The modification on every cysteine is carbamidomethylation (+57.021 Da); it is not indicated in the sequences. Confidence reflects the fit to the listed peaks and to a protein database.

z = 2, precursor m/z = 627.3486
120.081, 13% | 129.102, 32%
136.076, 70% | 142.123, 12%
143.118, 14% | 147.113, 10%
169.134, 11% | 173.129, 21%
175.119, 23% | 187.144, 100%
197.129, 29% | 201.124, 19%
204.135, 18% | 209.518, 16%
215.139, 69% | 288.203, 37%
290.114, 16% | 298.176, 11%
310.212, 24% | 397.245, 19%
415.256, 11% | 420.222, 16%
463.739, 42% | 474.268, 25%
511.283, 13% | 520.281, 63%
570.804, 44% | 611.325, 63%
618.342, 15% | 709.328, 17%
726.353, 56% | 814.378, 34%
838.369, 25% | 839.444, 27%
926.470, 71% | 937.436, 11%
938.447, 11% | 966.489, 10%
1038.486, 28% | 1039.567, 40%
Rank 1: LTLSIDHGELR (prob. 0.99)
PTMs: none; Formula: C54H92N16O18; Calculated mass: 1252.6776 Da; Precursor error: +4.1 ppm; Matched intensity: 68%; Backbone bonds with an ion: 9 of 10; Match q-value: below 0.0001; Protein: ABC-type transporter, ATPase component: HAAT family (urtD, Q0KCQ2)
Ion assignments:
a2	187.144
y8	926.470
b2	215.139
y5	611.325
y9^2	520.281
y6	726.353
y10^2	570.804
y8^2	463.739
y2	288.203
b2-H2O	197.129
y7	839.444
y4	474.268
b3-H2O	310.212
y1	175.119
internal LS-CO	173.129
b4-H2O	397.245
internal LS	201.124
y6-NH3	709.328
y7^2	420.222
prec-H2O^2	618.342
b4	415.256
b9	966.489

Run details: Source organism: Cupriavidus necator H16. Sample details: strain: H16 (DSM 428); genome: GCA_000009285.2; material: whole cells; setting: chemostat steady state; medium: minimal medium, ammonium limitation (fructose carbon source); dilution rate: 0.25 per hour. Proteolysis: trypsin. The instrument was Q Exactive HF, and the fragmentation method was HCD.